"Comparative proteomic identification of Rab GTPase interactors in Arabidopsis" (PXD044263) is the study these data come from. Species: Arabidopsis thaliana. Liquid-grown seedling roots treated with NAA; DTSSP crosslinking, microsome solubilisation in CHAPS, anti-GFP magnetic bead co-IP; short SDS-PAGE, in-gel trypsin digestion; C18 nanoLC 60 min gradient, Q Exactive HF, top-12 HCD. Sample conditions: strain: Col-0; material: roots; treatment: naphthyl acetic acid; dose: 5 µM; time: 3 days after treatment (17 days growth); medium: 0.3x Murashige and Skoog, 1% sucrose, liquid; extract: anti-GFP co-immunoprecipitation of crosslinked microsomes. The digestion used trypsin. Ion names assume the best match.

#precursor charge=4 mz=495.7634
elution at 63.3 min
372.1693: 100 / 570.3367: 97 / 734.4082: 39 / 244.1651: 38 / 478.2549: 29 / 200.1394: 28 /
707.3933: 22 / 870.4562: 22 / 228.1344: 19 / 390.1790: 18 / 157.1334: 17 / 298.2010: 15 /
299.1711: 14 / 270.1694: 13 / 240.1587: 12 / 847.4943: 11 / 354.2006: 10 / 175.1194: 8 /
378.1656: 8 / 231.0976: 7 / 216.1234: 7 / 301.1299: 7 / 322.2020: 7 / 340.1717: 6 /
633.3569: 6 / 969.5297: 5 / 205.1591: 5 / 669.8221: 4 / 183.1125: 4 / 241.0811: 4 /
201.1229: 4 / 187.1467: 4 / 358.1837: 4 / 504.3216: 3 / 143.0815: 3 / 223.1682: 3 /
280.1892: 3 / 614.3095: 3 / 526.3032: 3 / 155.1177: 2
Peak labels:
ion	m/z
y1 +R	175.1194
y5	570.3367
y6 +H	707.3933
y6^2+	354.2006
y7 +Y	870.4562
y8 +V	969.5297
y10^2+ +EE	614.3095
b2 +NI	228.1344
b3 +A	299.1711
b6 +IGG	526.3032
y11-NH3^2+	669.8221
a2	200.1394
Top candidate: NIAIGGVQEEVYHPNALR, probability 99%
Molecular formula: C87H138N26O27
Bond coverage: 9 of 17
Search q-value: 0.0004
Protein match: Aquaporin TIP1-2 (TIP1-2, Q41963)
Residues: 5-22
Protein's organism: Arabidopsis thaliana
Measured neutral mass: 1979.024 Da